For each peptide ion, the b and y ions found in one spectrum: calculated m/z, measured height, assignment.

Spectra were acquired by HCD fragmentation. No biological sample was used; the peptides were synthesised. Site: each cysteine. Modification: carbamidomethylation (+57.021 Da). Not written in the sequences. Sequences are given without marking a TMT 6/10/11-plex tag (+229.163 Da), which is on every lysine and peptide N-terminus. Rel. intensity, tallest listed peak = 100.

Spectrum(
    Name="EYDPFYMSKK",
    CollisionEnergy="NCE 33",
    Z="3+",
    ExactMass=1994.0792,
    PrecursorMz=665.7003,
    peak_list=[(359.213, 10.00, "b1"), (367.270, 2.00, "y2++"), (376.276, 8.00, "y1"), (410.786, 4.00, "y3++"), (476.307, 6.00, "y4++"), (522.276, 4.00, "b2"), (557.838, 6.00, "y5++"), (631.373, 2.00, "y6++"), (637.303, 62.99, "b3"), (679.899, 100.00, "y7++"), (733.534, 1.00, "y2"), (734.356, 1.00, "b4"), (737.412, 3.00, "y8++"), (810.413, 2.00, "b9++"), (818.944, 5.00, "y9++"), (820.566, 3.00, "y3"), (881.424, 3.00, "b5"), (951.606, 2.00, "y4"), (1044.488, 1.00, "b6"), (1114.669, 1.00, "y5")]
)

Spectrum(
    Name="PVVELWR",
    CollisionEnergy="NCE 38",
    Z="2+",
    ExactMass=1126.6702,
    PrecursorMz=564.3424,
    peak_list=[(175.119, 100.00, "y1"), (327.223, 2.00, "b1"), (361.198, 11.00, "y2"), (426.291, 29.00, "b2"), (474.282, 45.00, "y3"), (525.360, 31.01, "b3"), (603.325, 8.00, "y4"), (654.402, 100.00, "b4"), (702.393, 14.00, "y5"), (767.486, 62.99, "b5"), (801.462, 9.00, "y6")]
)

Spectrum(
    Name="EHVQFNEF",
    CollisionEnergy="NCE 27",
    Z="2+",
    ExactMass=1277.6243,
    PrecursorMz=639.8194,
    peak_list=[(166.086, 2.00, "y1"), (295.129, 3.00, "y2"), (359.213, 2.00, "b1"), (362.203, 29.00, "b4++"), (409.172, 6.00, "y3"), (435.737, 20.00, "b5++"), (492.759, 50.98, "b6++"), (496.272, 13.00, "b2"), (556.240, 5.00, "y4"), (557.280, 100.00, "b7++"), (595.340, 26.00, "b3"), (684.299, 3.00, "y5"), (723.399, 29.00, "b4"), (870.467, 13.00, "b5"), (984.510, 6.00, "b6"), (1113.553, 1.00, "b7")]
)

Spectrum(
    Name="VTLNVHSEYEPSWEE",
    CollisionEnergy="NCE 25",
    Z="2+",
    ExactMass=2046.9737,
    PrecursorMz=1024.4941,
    peak_list=[(277.103, 1.00, "y2"), (329.239, 5.00, "b1"), (430.286, 2.00, "b2"), (463.182, 7.00, "y3"), (490.790, 3.00, "b7++"), (543.370, 3.00, "b3"), (550.214, 1.00, "y4"), (555.311, 4.00, "b8++"), (636.843, 9.00, "b9++"), (647.267, 100.00, "y5"), (657.413, 5.00, "b4"), (701.364, 38.99, "b10++"), (749.891, 12.00, "b11++"), (756.482, 12.00, "b5"), (776.310, 8.00, "y6"), (793.407, 22.00, "b12++"), (886.446, 18.01, "b13++"), (893.541, 14.00, "b6"), (939.373, 3.00, "y7"), (950.968, 43.99, "b14++"), (980.573, 6.00, "b7"), (1068.416, 1.00, "y8"), (1109.615, 8.00, "b8"), (1155.448, 2.00, "y9"), (1272.679, 7.00, "b9"), (1292.507, 3.00, "y10"), (1401.721, 34.01, "b10")]
)

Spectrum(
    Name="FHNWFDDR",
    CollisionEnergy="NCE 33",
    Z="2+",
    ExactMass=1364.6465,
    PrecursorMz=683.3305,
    peak_list=[(175.119, 52.98, "y1"), (290.146, 100.00, "y2"), (377.239, 22.00, "b1"), (405.173, 5.00, "y3"), (407.714, 6.00, "b4++"), (514.298, 18.01, "b2"), (538.761, 5.00, "b6++"), (552.241, 2.00, "y4"), (596.275, 5.00, "b7++"), (628.340, 21.00, "b3"), (738.321, 8.00, "y5"), (814.420, 9.00, "b4"), (852.363, 10.00, "y6"), (961.488, 9.00, "b5"), (989.422, 18.99, "y7"), (1076.515, 62.01, "b6"), (1191.542, 24.00, "b7")]
)

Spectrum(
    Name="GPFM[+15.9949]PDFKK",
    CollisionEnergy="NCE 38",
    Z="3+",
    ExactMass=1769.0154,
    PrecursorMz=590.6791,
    peak_list=[(287.192, 22.00, "b1"), (367.270, 3.00, "y2++"), (376.276, 20.00, "y1"), (384.244, 2.00, "b2"), (440.805, 100.00, "y3++"), (498.318, 2.00, "y4++"), (531.313, 13.00, "b3"), (546.845, 27.00, "y5++"), (620.362, 2.00, "y6++"), (678.348, 3.00, "b4"), (733.534, 2.00, "y2"), (742.423, 2.00, "y8++"), (880.602, 3.00, "y3"), (890.428, 3.00, "b6"), (995.629, 1.00, "y4"), (1092.682, 7.00, "y5")]
)

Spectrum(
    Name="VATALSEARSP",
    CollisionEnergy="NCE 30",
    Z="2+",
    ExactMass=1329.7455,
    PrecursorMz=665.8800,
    peak_list=[(116.071, 10.00, "y1"), (203.103, 16.00, "y2"), (329.239, 50.00, "b1"), (359.204, 3.00, "y3"), (400.276, 22.00, "b2"), (430.241, 93.99, "y4"), (501.323, 14.00, "b3"), (559.283, 3.00, "y5"), (564.832, 100.00, "b9++"), (572.361, 18.99, "b4"), (608.348, 60.99, "b10++"), (646.315, 12.00, "y6"), (685.445, 29.00, "b5"), (759.400, 8.00, "y7"), (772.477, 13.00, "b6"), (830.437, 14.00, "y8"), (901.519, 45.00, "b7"), (931.484, 14.00, "y9"), (972.556, 6.00, "b8"), (1002.521, 47.00, "y10")]
)

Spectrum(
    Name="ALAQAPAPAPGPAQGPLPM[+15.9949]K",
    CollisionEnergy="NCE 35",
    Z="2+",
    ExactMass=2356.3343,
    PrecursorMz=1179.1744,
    peak_list=[(301.207, 21.00, "b1"), (376.276, 16.00, "y1"), (414.291, 28.00, "b2"), (485.328, 37.99, "b3"), (613.387, 93.99, "b4"), (620.364, 34.01, "y3"), (669.376, 15.00, "y11++"), (684.424, 100.00, "b5"), (753.421, 4.00, "y13++"), (781.477, 8.00, "b6"), (830.501, 8.00, "y5"), (837.466, 3.00, "y15++"), (852.514, 43.99, "b7"), (872.984, 2.00, "y16++"), (887.522, 16.00, "y6"), (949.567, 2.00, "b8"), (1015.581, 4.00, "y7"), (1020.604, 37.01, "b9"), (1086.618, 1.00, "y8"), (1117.657, 2.00, "b10"), (1174.678, 6.00, "b11"), (1183.671, 5.00, "y9"), (1240.692, 2.00, "y10"), (1337.745, 23.00, "y11"), (1342.768, 3.00, "b13"), (1408.782, 1.00, "y12"), (1470.827, 4.00, "b14"), (1505.835, 9.00, "y13"), (1527.848, 2.00, "b15"), (1576.872, 1.00, "y14"), (1673.925, 7.00, "y15"), (1737.985, 3.00, "b17"), (1744.962, 2.00, "y16")]
)